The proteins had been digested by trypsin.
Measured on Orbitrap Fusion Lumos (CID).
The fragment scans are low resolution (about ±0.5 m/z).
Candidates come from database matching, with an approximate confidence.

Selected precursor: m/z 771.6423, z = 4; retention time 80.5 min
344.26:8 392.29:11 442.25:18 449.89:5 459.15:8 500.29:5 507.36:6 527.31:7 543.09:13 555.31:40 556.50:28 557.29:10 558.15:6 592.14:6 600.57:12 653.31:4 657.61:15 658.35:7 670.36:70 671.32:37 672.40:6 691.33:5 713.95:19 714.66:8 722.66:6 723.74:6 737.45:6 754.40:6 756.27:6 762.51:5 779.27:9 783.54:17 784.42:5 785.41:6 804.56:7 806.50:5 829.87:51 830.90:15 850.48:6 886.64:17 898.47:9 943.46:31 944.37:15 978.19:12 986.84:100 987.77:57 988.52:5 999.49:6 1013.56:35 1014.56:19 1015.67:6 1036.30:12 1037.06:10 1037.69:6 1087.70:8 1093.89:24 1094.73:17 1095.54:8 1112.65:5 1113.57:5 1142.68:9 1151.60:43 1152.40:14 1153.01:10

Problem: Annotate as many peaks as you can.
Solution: y3-NH3 or b7++ (392.29) | b4 (442.25) | b8++ (449.89) | b9++ (507.36) | b5 (555.31) | b11++ (600.57) | b6-NH3 (653.31) | b6 (670.36) | b6 M+1 (671.32) | b13++ (713.95) | b7 (783.54) | b7 M+1 (784.42) | y6 (804.56) | y13++ (829.87) | b8 (898.47) | y15++ (943.46) | y16++ (986.84) | b9 (1013.56) | b9 M+1 (1014.56) | y17++ (1036.30) | y18++ (1093.89) | b10 (1112.65)

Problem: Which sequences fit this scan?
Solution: RDGLIDIDDVSNLTLMEIEHFFTVYK
Confidence: confident, 99%

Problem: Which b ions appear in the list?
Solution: b4, b5, b6, b7, b8, b9, b10, b11 and b13.